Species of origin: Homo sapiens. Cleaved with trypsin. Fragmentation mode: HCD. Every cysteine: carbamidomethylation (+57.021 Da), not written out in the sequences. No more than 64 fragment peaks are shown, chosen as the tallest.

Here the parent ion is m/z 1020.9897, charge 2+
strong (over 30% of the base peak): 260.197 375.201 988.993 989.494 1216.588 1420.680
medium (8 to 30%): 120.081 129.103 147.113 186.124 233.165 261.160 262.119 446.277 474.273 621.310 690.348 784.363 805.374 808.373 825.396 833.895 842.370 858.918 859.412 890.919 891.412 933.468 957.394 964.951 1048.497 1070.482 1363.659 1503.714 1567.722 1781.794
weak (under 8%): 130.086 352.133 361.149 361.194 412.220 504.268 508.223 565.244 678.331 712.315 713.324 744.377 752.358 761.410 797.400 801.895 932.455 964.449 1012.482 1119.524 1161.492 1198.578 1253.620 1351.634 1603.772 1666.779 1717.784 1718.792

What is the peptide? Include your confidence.
IFNVM[Oxidation]GFPADKDWEDIK (confident)

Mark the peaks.
Imm-F (120.08), y1-H2O (129.10), y1-NH3 (130.09), y1 (147.11), a2 (233.17), y2 (260.20), b2 (261.16), internal-FN (262.12), internal-M[Oxidation]GF (352.13), b3 (375.20), internal-PADK (412.22), a4 (446.28), b4 (474.27), y4 (504.27), internal-FNVM[Oxidation] (508.22), b5 (621.31), b6 (678.33), y5 (690.35), internal-PADKDW (713.32), y13-CH4SO²⁺ (752.36), y13²⁺ (784.36), a7 (797.40), y6 (805.37), b7-NH3 (808.37), b7 (825.40), b14²⁺ (833.90), y15-CH4SO²⁺ (858.92), y15-CH4SO²⁺ M+1 (859.41), y15²⁺ (890.92), b15²⁺ (891.41), y16-CH4SO²⁺ (932.46), y7 (933.47), y16²⁺ (964.45), y16²⁺ M+1 (964.95), prec-CH4SO²⁺ (988.99), prec-CH4SO²⁺ M+1 (989.49), prec-NH3²⁺ (1012.48), y8 (1048.50), y9 (1119.52), y10-H2O (1198.58), y10 (1216.59), b12 (1351.63), y11 (1363.66), y12 (1420.68), y13-CH4SO (1503.71), y13 (1567.72), b14 (1666.78), b15-CH4SO (1717.78), b15-CH4SO M+1 (1718.79), b15 (1781.79)

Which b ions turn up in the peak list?
b2, b3, b4, b5, b6, b7, b12, b14 and b15.

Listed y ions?
y1, y2, y4, y5, y6, y7, y8, y9, y10, y11, y12, y13, y15 and y16.